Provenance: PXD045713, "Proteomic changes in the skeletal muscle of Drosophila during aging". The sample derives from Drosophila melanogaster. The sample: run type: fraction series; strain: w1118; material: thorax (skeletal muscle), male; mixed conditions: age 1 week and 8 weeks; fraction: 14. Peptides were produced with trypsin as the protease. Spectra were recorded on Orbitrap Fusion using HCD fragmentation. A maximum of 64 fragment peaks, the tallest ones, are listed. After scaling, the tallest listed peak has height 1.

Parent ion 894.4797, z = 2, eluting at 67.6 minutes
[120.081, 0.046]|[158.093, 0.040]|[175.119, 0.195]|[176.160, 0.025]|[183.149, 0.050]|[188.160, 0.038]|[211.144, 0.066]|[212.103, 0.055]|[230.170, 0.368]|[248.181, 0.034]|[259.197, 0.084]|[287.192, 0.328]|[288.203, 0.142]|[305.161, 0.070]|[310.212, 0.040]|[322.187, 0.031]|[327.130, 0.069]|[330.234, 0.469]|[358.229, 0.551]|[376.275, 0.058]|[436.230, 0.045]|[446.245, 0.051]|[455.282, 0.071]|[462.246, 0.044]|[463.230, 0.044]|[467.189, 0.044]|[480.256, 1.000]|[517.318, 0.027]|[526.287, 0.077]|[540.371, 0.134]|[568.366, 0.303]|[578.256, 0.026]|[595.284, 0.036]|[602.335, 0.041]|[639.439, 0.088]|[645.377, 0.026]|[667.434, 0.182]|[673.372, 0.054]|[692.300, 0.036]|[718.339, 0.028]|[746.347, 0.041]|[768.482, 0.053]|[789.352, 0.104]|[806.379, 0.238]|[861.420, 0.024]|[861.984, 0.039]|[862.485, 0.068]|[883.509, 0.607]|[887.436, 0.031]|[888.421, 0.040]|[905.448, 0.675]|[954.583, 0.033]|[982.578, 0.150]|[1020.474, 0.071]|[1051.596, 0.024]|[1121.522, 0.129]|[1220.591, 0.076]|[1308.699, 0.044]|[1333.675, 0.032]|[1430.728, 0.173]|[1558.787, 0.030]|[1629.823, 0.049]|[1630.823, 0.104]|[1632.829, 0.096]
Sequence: (+229.16)-GAPLVTDVPNDGTFR - very high, 99%
Elemental formula: C76[13C]4H127N20[15N]O25
Calculated mass: 1786.9417 Da
Intensity explained: 87%
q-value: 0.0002
Protein match: SD04017p (Dmel\CG1902, Q7K1M4)
Position in protein: 293-307
Observed mass: 1786.945 Da
Order not fixed by the main ion series: P9-N10, G12-T13
Peak assignments:
120.081 → imm F
158.093 → y1-17
175.119 → y1
183.149 → int(PL-28)
211.144 → int(PL)
212.103 → int(PN)
230.170 → whole tag
259.197 → a1
287.192 → b1
305.161 → y2-17
310.212 → int(PLV)
322.187 → y2
327.130 → int(PND)
330.234 → a2
358.229 → b2
455.282 → b3
462.246 → y4-18
463.230 → y4-17
480.256 → y4
526.287 → int(PLVTD)
540.371 → a4
568.366 → b4
578.256 → y5-17
595.284 → y5
639.439 → a5
667.434 → b5
692.300 → y6-17
768.482 → b6
789.352 → y7-17
806.379 → y7
883.509 → b7
887.436 → y8-18
888.421 → y8-17
905.448 → y8
954.583 → a8
982.578 → b8
1020.474 → y9
1121.522 → y10
1220.591 → y11
1308.699 → b11
1333.675 → y12
1430.728 → y13